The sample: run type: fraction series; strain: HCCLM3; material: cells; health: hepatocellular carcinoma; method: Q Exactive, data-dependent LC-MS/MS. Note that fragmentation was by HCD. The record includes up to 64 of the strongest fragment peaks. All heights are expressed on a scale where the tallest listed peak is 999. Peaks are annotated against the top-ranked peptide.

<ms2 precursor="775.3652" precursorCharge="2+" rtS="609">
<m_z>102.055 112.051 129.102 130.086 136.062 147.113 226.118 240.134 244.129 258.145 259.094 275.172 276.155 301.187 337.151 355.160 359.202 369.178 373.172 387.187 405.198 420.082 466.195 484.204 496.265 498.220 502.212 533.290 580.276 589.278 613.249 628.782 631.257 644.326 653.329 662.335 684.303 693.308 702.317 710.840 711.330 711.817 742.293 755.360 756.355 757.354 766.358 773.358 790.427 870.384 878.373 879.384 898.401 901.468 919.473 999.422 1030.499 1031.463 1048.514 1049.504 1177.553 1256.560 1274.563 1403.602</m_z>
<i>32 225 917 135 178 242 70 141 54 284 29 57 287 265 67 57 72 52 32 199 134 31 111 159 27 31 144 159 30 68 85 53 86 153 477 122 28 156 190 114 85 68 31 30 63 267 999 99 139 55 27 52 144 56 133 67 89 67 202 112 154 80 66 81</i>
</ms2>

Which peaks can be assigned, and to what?
y1 at 147.113 | y2 at 276.155 | y3 at 405.198 | y4 at 533.290 | y5 at 662.335 | y6 at 790.427 | y7 at 919.473 | y8 at 1048.514 | y9 at 1177.553 | y9++ at 589.278 | y10++ at 653.329 | y11++ at 710.840 | b3 at 373.172 | b4 at 502.212 | b5 at 631.257 | b10 at 1274.563 | b11 at 1403.602 | b11++ at 702.317 | y1-H2O at 129.102 | y1-NH3 at 130.086 | y2-H2O at 258.145 | y3-H2O at 387.187 | y5-H2O at 644.326 | y7-H2O at 901.468 | y8-H2O at 1030.499 | y9-H2O++ at 580.276 | b3-H2O at 355.160 | b4-H2O at 484.204 | b5-H2O at 613.249 | b6-H2O at 742.293 | b7-H2O at 870.384 | b8-H2O at 999.422 | b10-H2O at 1256.560 | b10-H2O++ at 628.782 | b11-H2O++ at 693.308 | a1 at 102.055 | prec-H2O++ at 766.358 | int. DK at 244.129 | int. EE at 259.094

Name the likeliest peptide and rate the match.
EDKEEEKEKEEK (near certain)

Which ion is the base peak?
The signal at m/z 766.358 corresponds to prec-H2O++, namely the whole peptide after loss of water.